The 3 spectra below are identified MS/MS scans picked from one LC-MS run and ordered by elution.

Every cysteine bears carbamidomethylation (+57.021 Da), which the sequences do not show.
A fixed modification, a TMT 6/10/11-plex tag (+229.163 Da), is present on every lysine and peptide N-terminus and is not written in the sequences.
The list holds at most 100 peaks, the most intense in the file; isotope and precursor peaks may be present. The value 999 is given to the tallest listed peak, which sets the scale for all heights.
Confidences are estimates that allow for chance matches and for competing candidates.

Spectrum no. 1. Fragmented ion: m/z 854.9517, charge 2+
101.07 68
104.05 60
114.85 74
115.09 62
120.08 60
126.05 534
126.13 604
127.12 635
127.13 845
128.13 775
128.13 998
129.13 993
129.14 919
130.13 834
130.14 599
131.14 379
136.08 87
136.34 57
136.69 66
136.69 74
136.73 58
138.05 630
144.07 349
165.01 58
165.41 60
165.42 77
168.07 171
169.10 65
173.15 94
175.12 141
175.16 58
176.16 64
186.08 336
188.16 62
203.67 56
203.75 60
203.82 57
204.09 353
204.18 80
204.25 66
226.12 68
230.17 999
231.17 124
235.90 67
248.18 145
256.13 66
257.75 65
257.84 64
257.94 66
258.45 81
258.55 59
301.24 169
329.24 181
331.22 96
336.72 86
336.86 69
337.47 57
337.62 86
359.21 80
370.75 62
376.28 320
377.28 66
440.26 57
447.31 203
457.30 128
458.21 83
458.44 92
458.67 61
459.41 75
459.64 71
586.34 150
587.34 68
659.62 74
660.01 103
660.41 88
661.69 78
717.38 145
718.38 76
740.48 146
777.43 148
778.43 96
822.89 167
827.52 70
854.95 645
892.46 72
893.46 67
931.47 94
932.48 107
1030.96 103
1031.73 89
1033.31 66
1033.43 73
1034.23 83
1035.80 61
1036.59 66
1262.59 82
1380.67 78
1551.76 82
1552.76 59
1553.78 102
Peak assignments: 101.07 is imm(Q), 104.05 is imm(M), 126.13 is reporter, 127.12 is reporter, 127.13 is reporter, 128.13 is reporter, 128.13 is reporter, 129.13 is reporter, 129.14 is reporter, 130.13 is reporter, 130.14 is reporter, 131.14 is reporter, 230.17 is tag ion, 231.17 is tag ion isotope, 301.24 is a1, 329.24 is b1, 376.28 is y1, 377.28 is y1 isotope, 447.31 is y2, 457.30 is b2, 586.34 is b3, 587.34 is b3 isotope, 717.38 is b4, 718.38 is b4 isotope, 777.43 is y5, 778.43 is y5 isotope, 892.46 is y6, 893.46 is y6 isotope, 931.47 is b6, 932.48 is b6 isotope
Leading candidate: VQEMVDSNEAK via the M+1 peak [secure, 99%]

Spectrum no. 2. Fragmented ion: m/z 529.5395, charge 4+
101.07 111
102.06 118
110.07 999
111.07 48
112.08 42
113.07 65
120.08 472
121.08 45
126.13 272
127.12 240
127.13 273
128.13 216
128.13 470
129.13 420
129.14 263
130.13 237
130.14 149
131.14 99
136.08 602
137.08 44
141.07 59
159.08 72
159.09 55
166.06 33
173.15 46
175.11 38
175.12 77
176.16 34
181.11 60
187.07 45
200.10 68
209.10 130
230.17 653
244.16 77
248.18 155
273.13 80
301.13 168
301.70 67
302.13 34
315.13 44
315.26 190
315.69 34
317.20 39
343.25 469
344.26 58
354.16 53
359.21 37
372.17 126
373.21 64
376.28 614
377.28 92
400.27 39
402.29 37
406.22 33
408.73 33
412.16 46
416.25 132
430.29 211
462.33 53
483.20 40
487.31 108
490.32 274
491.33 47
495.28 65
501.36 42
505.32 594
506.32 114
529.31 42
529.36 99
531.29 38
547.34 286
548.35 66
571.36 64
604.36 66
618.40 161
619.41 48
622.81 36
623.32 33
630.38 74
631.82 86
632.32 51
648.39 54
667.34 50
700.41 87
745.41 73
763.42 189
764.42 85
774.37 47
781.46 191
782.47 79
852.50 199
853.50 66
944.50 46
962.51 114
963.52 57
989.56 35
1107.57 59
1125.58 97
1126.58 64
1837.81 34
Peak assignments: 101.07 is imm(Q), 102.06 is imm(E), 110.07 is imm(H), 111.07 is imm(H) isotope, 120.08 is imm(F), 121.08 is imm(F) isotope, 126.13 is reporter, 127.12 is reporter, 127.13 is reporter, 128.13 is reporter, 128.13 is reporter, 129.13 is reporter, 129.14 is reporter, 130.13 is reporter, 130.14 is reporter, 131.14 is reporter, 136.08 is imm(Y), 137.08 is imm(Y) isotope, 141.07 is int(GT-H2O), 159.08 is int(GT), 181.11 is int(HA-CO), 187.07 is int(DA), 200.10 is int(AQ), 209.10 is int(HA), 230.17 is tag ion, 244.16 is y2-H2O++, 273.13 is int(YH-CO), 301.13 is int(YH), 302.13 is int(YH) isotope, 315.13 is int(DAQ), 315.26 is a1, 343.25 is b1, 344.26 is b1 isotope, 372.17 is int(YHA), 376.28 is y1, 377.28 is y1 isotope, 462.33 is a2, 487.31 is y2-H2O, 490.32 is b2, 491.33 is b2 isotope, 495.28 is y6++, 505.32 is y2, 506.32 is y2 isotope, 547.34 is b3, 548.35 is b3 isotope, 618.40 is y3, 619.41 is y3 isotope, 622.81 is b9-H2O++, 623.32 is b9-H2O++ isotope, 630.38 is b4-H2O, 631.82 is b9++, 632.32 is b9++ isotope, 648.39 is b4, 667.34 is b10++, 745.41 is b5-H2O, 763.42 is b5, 764.42 is b5 isotope, 781.46 is y4, 782.47 is y4 isotope, 852.50 is y5, 853.50 is y5 isotope, 944.50 is b7-H2O, 962.51 is b7, 963.52 is b7 isotope, 989.56 is y6, 1107.57 is b8-H2O, 1125.58 is b8, 1126.58 is b8 isotope
Leading candidate: LFGTDAQYHAYIEK via the M+1 peak [secure, 99%]

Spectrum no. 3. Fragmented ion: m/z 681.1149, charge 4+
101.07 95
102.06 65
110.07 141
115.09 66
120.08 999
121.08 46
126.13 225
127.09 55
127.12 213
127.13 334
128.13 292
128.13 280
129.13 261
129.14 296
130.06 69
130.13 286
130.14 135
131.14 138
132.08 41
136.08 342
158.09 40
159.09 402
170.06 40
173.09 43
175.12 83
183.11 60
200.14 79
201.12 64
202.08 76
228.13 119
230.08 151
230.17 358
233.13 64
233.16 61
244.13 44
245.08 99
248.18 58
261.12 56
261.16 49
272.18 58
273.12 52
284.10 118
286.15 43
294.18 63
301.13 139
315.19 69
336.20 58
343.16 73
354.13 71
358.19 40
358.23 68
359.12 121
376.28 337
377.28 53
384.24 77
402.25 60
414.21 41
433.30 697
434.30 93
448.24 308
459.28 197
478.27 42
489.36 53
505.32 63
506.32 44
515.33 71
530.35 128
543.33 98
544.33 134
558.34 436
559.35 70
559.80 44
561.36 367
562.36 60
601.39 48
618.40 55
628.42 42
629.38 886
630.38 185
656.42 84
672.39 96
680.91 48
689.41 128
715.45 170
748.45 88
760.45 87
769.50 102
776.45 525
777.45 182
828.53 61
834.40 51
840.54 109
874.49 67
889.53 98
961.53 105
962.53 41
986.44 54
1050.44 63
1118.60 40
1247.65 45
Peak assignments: 101.07 is imm(Q), 102.06 is imm(E), 120.08 is imm(F), 121.08 is imm(F) isotope, 126.13 is reporter, 127.12 is reporter, 127.13 is reporter, 128.13 is reporter, 128.13 is reporter, 129.13 is reporter, 129.14 is reporter, 130.13 is reporter, 130.14 is reporter, 131.14 is reporter, 159.09 is imm(W), 173.09 is int(AT), 183.11 is int(TV-H2O), 200.14 is int(LN-CO), 201.12 is int(TV), 202.08 is int(SN), 228.13 is int(LN), 230.08 is int(ND), 230.17 is tag ion, 233.16 is int(FL-CO), 245.08 is int(DE), 261.16 is int(FL), 273.12 is int(SNA), 286.15 is int(VW), 301.13 is int(WN), 343.16 is int(LND), 358.23 is b2, 359.12 is int(NDE), 376.28 is y1, 377.28 is y1 isotope, 414.21 is int(WNL), 433.30 is y2, 434.30 is y2 isotope, 459.28 is b3, 530.35 is a4, 544.33 is y3-NH3, 558.34 is b4, 559.35 is b4 isotope, 561.36 is y3, 562.36 is y3 isotope, 601.39 is a5, 629.38 is b5, 630.38 is b5 isotope, 672.39 is y4-NH3, 689.41 is y4, 748.45 is a6, 760.45 is y5, 776.45 is b6, 777.45 is b6 isotope, 874.49 is y6, 889.53 is b7, 961.53 is y7, 962.53 is y7 isotope, 1118.60 is b9, 1247.65 is b10
Leading candidate: GATVAFLNDEVWNLSNAQQGK via the M+1 peak [probable, 95%]

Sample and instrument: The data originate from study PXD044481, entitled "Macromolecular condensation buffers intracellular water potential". Species sampled: Mus musculus. The digest was prepared with trypsin. Spectra were recorded on Q Exactive using HCD fragmentation.